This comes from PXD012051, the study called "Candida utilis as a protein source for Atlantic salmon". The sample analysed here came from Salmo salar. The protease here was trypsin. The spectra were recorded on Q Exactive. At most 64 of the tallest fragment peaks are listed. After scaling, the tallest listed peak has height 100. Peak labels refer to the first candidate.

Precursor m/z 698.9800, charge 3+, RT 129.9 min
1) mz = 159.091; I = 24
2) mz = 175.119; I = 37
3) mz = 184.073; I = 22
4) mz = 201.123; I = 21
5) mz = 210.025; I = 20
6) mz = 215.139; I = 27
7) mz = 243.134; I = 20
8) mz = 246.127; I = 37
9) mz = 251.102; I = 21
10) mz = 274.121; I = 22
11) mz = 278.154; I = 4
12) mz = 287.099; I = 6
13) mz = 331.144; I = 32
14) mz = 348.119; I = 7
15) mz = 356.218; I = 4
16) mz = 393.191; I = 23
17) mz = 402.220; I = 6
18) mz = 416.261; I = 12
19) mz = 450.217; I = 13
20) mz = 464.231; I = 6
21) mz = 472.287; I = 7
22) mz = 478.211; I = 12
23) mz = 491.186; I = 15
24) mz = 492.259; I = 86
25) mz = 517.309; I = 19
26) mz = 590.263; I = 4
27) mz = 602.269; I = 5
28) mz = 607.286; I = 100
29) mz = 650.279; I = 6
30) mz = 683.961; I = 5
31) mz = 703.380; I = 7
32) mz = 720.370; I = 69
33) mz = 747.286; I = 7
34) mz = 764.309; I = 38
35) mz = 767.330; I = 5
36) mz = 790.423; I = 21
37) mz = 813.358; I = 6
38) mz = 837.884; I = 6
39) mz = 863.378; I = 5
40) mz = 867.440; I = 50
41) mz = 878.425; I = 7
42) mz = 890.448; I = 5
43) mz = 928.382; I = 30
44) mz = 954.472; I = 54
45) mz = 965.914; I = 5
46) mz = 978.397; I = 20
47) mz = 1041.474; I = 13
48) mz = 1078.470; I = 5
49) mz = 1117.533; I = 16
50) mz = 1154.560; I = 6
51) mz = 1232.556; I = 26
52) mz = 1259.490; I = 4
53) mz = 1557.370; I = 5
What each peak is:
y1 +R: 175.119
y3 +MS: 393.191
y4 +V: 492.259
y5 +D: 607.286
y6 +L: 720.370
y7 +F: 867.440
y8 +S: 954.472
y9 +Y: 1117.533
y10 +D: 1232.556
b2 +C[Carbamidomethyl]L: 274.121
b3 +G: 331.144
b4 +F: 478.211
b7 +GND: 764.309
b8 +V: 863.378
b9 +D: 978.397
y5-NH3: 590.263
a2: 246.127
a4: 450.217
internal YS: 251.102
internal GND: 287.099
Suggested sequence: C[Carbamidomethyl]LGFGNDVDYSFLDVMSR - 99%
PTMs: carbamidomethylation on C1 | Chemical formula: C91H135N23O30S2 | Backbone bonds with an ion: 13 of 17 | Protein match: Inter-alpha-trypsin inhibitor heavy chain H3 (LOC106565822, A0A1S3LD30) | Protein positions: 434-451 | Order not fixed by the main ion series: C1-L2, G5-D7, M16-S17